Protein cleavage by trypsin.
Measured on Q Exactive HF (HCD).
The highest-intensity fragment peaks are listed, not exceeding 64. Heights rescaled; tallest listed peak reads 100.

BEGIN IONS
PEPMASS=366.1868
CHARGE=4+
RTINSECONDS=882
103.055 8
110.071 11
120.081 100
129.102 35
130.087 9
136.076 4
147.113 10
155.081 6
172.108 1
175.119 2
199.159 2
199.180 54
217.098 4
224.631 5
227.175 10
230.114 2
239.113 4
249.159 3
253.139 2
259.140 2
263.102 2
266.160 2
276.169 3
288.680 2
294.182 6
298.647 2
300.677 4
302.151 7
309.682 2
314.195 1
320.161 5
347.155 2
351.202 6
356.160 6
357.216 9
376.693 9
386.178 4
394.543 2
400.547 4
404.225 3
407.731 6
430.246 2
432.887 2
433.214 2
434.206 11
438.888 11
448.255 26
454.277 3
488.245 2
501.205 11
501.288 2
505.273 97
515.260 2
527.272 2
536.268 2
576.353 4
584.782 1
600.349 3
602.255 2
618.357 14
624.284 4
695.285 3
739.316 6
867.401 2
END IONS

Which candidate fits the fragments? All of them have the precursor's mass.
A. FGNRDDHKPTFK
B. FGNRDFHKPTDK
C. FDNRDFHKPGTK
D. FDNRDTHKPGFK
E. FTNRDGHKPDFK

Answer D: FDNRDTHKPGFK.

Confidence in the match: 0.99
Marked peaks:
H immonium	110.071
F immonium	120.081
y1-H2O	129.102
y1-NH3	130.087
y1	147.113
y4^2	224.631
b2	263.102
y2-H2O	276.169
y5^2	288.680
y2	294.182
int PGF	302.151
y3	351.202
int DNR	386.178
y10^3	400.547
y7^2	407.731
y4-H2O	430.246
y11^3	438.888
y4	448.255
int DNRD	501.205
y5	576.353
b10^2	584.782